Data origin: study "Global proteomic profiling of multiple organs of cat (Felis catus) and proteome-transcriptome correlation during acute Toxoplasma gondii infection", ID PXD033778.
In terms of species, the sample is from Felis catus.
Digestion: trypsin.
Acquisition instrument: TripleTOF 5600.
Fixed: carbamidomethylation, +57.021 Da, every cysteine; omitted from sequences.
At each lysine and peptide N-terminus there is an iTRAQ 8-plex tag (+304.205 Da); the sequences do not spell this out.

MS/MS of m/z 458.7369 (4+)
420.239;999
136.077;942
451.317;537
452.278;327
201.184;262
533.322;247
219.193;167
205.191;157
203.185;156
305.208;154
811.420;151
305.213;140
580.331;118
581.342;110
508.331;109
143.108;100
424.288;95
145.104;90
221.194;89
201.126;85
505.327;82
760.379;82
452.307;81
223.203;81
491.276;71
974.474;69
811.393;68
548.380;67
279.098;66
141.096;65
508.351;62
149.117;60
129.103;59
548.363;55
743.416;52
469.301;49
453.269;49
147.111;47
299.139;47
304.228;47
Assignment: FQYYEDSSGK
Probability correct: 99%
Alternative assignments: none close
Modifications: only the fixed ones | Chemical formula: C69[13C]14H122N18[15N]2O26 | Calculated monoisotopic mass: 1830.9250 Da | Precursor mass error: -3.5 ppm | Intensity explained: 37% | Backbone bonds with an ion: 5 of 9 | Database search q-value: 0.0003 | Neutral mass: 1830.918 Da
Assignments:
136.077: imm. Y
451.317: y1
452.278: b1
305.208: tag ion
580.331: b2
508.331: y2
424.288: a1
743.416: b3